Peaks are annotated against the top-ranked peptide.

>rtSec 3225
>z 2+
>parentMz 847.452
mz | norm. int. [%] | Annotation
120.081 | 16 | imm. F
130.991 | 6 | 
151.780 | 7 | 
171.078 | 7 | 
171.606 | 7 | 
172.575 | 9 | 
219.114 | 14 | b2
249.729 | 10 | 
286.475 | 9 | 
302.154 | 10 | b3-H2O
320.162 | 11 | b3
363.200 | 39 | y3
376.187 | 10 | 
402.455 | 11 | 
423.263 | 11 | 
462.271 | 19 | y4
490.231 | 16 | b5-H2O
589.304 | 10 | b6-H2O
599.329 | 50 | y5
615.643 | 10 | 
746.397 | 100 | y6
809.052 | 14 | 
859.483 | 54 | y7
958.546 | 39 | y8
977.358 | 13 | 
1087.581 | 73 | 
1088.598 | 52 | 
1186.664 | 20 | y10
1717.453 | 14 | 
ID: FATSTVEVIFHVSTR
Chance of being right: 99%
Also possible: n/a
Mods: none
Chemical formula: C77H120N20O23
Theoretical neutral mass: 1692.8835 Da
Intensity explained: 60%
From protein: Ral GTPase-activating protein subunit alpha-1 (RALGAPA1, Q6GYQ0)
Residues: 1871-1885
Species: Homo sapiens

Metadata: The biological source of the sample is Homo sapiens. Ion dissociation was performed by HCD.